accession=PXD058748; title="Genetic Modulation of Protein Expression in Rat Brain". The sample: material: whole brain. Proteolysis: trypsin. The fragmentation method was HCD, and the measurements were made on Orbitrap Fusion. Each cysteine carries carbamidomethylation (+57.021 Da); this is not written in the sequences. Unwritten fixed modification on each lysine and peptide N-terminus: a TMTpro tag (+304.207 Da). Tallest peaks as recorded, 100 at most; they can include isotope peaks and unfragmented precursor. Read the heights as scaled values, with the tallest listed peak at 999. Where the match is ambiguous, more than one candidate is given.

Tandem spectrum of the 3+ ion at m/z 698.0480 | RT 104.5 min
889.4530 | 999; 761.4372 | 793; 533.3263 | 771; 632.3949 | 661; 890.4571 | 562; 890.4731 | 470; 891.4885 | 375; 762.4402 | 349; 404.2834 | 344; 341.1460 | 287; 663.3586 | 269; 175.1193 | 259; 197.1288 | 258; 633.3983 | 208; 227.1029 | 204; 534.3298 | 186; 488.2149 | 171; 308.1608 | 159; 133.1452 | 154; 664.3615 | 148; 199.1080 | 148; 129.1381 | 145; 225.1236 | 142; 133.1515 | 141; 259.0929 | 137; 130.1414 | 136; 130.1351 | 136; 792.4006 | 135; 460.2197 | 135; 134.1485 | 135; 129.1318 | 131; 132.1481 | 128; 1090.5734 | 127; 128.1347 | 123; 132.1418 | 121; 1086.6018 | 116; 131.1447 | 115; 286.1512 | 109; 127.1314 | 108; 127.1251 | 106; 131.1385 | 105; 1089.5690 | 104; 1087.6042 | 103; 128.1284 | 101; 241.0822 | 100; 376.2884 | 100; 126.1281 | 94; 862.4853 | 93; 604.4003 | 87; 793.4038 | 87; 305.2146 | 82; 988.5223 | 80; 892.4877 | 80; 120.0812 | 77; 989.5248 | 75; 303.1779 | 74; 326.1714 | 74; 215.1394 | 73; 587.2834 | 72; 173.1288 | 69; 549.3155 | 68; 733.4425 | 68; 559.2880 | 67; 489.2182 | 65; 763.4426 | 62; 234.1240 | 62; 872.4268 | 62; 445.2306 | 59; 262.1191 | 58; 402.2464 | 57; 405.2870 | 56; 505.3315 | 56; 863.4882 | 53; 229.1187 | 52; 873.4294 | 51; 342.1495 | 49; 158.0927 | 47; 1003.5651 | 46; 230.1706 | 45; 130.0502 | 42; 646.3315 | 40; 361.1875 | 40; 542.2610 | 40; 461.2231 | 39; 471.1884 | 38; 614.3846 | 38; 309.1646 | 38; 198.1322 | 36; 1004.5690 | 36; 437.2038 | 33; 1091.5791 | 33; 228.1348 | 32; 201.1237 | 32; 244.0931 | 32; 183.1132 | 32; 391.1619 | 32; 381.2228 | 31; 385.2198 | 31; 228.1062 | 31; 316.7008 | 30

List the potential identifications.
VEVEEITVPENFVQR - high

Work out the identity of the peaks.
175.1193 -> y1, 303.1779 -> y2, 402.2464 -> y3, 549.3155 -> y4, 663.3586 -> y5, 792.4006 -> y6, 889.4530 -> y7, 445.2306 -> y7++, 988.5223 -> y8, 1089.5690 -> y9, 404.2834 -> b1, 533.3263 -> b2, 632.3949 -> b3, 761.4372 -> b4, 890.4731 -> b5, 1003.5651 -> b6, 158.0927 -> y1-NH3, 286.1512 -> y2-NH3, 385.2198 -> y3-NH3, 646.3315 -> y5-NH3, 872.4268 -> y7-NH3, 614.3846 -> b3-H2O, 1086.6018 -> b7-H2O, 376.2884 -> a1, 505.3315 -> a2, 604.4003 -> a3, 733.4425 -> a4, 862.4853 -> a5, 173.1288 -> internal TV-CO, 183.1132 -> internal TV-H2O, 197.1288 -> internal VP, 199.1080 -> internal PE-CO, 201.1237 -> internal TV, 215.1394 -> internal IT, 227.1029 -> internal PE, 228.1348 -> internal VQ, 229.1187 -> internal EV, 234.1240 -> internal NF-CO, 241.0822 -> internal EE-H2O, 244.0931 -> internal EN, 259.0929 -> internal EE, 262.1191 -> internal NF, 308.1608 -> internal VPE-H2O, 326.1714 -> internal VPE, 341.1460 -> internal PEN, 361.1875 -> internal NFV, 391.1619 -> internal ENF, 488.2149 -> internal PENF, 587.2834 -> internal PENFV, 120.0812 -> immonium F, 305.2146 -> intact tag, 126.1281 -> tag reporter, 127.1251 -> tag reporter, 127.1314 -> tag reporter, 128.1284 -> tag reporter, 128.1347 -> tag reporter, 129.1318 -> tag reporter, 129.1381 -> tag reporter, 130.1351 -> tag reporter, 130.1414 -> tag reporter, 131.1385 -> tag reporter, 131.1447 -> tag reporter, 132.1418 -> tag reporter, 132.1481 -> tag reporter, 133.1452 -> tag reporter, 133.1515 -> tag reporter, 134.1485 -> tag reporter, 198.1322 -> internal VP isotope, 228.1062 -> internal PE isotope, 309.1646 -> internal VPE-H2O isotope, 342.1495 -> internal PEN isotope, 405.2870 -> b1 isotope, 489.2182 -> internal PENF isotope, 534.3298 -> b2 isotope, 633.3983 -> b3 isotope, 664.3615 -> y5 isotope, 762.4402 -> b4 isotope, 763.4426 -> b4 2nd isotope, 793.4038 -> y6 isotope, 863.4882 -> a5 isotope, 873.4294 -> y7-NH3 isotope, 890.4571 -> y7 isotope, 989.5248 -> y8 isotope, 1004.5690 -> b6 isotope, 1087.6042 -> b7-H2O isotope, 1090.5734 -> y9 isotope, 1091.5791 -> y9 2nd isotope

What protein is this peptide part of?
Fucose kinase (Fcsk, A0ABK0LNN2), residues 957 to 971.

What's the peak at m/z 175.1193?
m/z 175.1193 corresponds to y1, i.e. the last residue (R), charge 1+.

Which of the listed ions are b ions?
b1, b2, b3, b4, b5 and b6.